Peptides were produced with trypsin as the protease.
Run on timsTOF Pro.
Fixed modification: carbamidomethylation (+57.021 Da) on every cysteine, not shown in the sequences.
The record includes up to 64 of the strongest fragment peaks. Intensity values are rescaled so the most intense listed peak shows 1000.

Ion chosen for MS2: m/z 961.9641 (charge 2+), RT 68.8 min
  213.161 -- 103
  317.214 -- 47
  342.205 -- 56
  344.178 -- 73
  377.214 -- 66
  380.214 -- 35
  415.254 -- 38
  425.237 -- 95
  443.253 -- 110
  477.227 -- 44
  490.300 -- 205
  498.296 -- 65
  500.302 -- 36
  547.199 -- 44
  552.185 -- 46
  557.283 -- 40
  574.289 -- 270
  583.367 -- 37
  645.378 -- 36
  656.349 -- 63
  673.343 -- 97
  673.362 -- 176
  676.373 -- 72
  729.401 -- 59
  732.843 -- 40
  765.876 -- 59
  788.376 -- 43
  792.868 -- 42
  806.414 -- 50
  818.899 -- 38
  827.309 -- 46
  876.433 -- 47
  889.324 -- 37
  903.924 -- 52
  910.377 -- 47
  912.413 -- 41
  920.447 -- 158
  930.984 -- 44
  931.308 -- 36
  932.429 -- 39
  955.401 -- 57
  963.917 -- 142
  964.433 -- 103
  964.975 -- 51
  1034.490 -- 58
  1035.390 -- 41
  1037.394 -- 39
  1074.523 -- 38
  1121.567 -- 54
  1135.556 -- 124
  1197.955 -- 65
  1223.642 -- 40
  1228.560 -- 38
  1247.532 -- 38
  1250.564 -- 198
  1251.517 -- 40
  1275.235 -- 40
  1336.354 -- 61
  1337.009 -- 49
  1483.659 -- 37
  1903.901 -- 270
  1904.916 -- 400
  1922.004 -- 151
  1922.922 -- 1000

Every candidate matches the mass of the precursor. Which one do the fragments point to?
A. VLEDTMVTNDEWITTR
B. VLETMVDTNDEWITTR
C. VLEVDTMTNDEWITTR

B (VLETMVDTNDEWITTR).

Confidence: 99%
Fragment ions:
b2: 213.161
b3: 342.205
y3: 377.214
a4: 415.254
b4-H2O: 425.237
b4: 443.253
y4: 490.300
b5: 574.289
b6: 673.362
y5: 676.373
b7: 788.376
y15-NH3^2+: 903.924
y15^2+: 912.413
y7: 920.447
y8: 1034.490
y9: 1135.556
b11: 1247.532
y10: 1250.564
prec: 1922.922